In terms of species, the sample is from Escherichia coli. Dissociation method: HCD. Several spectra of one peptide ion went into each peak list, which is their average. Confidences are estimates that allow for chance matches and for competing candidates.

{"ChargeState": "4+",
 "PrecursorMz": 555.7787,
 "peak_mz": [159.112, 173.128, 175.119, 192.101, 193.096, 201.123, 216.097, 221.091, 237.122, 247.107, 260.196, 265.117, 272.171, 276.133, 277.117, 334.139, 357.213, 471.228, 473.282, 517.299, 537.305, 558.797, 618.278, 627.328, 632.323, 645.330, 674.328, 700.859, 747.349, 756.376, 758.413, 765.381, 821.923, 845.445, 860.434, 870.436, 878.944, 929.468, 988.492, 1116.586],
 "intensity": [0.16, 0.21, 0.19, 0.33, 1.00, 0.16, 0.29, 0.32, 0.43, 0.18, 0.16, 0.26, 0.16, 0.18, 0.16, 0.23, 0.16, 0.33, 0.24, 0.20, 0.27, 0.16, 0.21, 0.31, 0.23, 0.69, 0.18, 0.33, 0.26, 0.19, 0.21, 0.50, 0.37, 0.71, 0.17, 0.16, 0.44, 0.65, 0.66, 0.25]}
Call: AAGYTNIEFHKGALDDEQLK (near certain)
PTMs: none
Elemental formula: C98H150N26O33
Matched intensity: 63%
Protein: D-3-phosphoglycerate dehydrogenase (serA, P0A9T0)
Location: 29-48
Organism: Escherichia coli
Order not shown by the fragments: A1-Y4, G12-A13, E17-Q18, L19-K20
Assigned peaks: 193.096 = GY-CO internal, 988.492 = y9, 929.468 = y16(2+), 765.381 = y13(2+), 878.944 = y15(2+), 237.122 = YT-CO internal, 821.923 = y14(2+), 700.859 = y12(2+), 221.091 = GY internal, 627.328 = y11(2+), 216.097 = TN internal, 747.349 = y6, 265.117 = YT internal, 1116.586 = y10, 632.323 = y5, 517.299 = y4, 756.376 = y13-H2O(2+), 247.107 = YT-H2O internal, 860.434 = y7, 260.196 = y2, 277.117 = EF internal, 558.797 = y10(2+), 870.436 = y15-NH3(2+)